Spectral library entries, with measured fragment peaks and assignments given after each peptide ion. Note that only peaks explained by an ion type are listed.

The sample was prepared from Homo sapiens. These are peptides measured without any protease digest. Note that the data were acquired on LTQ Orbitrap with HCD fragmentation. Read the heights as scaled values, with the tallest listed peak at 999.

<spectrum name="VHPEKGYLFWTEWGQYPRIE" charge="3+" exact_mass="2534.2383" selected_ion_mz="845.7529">
<mz>237.1335 862.4386 159.0911 1048.5157 120.0804 110.0710 514.2971 1278.6094 136.0754 1177.5543 209.1392 677.3569 1464.6901 805.4203 497.2696 1611.7451 227.1014 355.1963 688.3635 288.1339 231.0959 199.1072</mz>
<intensity>999 837 540 525 482 456 386 380 327 309 273 268 219 187 159 126 125 119 106 78 76 73</intensity>
<ion>"b2" "y7" "Imm-W" "y8" "Imm-F" "Imm-H" "y4" "y10" "Imm-Y" "y9" "a2" "y5" "y11" "y6" "y4-NH3" "y12" "PE internal" "PEK internal" "PEKGYL internal" "WT internal" "TE internal" "PE-CO internal"</ion>
</spectrum>
ID confidence: firm, 99%

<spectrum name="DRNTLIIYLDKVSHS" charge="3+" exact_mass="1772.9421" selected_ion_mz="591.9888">
<mz>713.3923 136.0753 600.3084 826.4764 672.3292 948.4750 785.4131 110.0711 487.2243 989.5377 685.3981 330.1396 798.4824 249.1588 243.1079 557.3032 225.0974 429.2079 1061.5594 474.7410 277.1535 572.3135</mz>
<intensity>999 660 643 557 311 309 281 257 240 199 191 190 143 141 140 132 115 113 94 92 73 70</intensity>
<ion>"b6" "Imm-Y" "b5" "b7" "y6" "y8" "y7" "Imm-H" "b4" "b8" "a6" "y3" "a7" "IY-CO internal" "y2" "y5" "y2-H2O" "y4" "y9" "y8++" "IY internal" "a5"</ion>
</spectrum>
ID confidence: firm, 99%

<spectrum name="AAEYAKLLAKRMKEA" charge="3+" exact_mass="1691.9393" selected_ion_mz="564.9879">
<mz>136.0753 115.0863 711.4174 143.0810 775.9385 946.5472 629.8860 833.4642 201.0864 811.4573 594.3688 272.1230 767.4333 200.1388 541.3059 766.9336 762.4269 634.3345 476.2839</mz>
<intensity>999 839 729 661 654 499 467 434 314 308 276 245 227 216 213 209 198 158 128</intensity>
<ion>"Imm-Y" "a2" "y12++" "b2" "y13++" "y8" "y11++" "y7" "y2-H2O" "y14++" "y10++" "b3" "y13-NH3++" "AK internal" "y14+++" "y13-H2O++" "y6" "y5" "YAKL internal"</ion>
</spectrum>
ID confidence: firm, 99%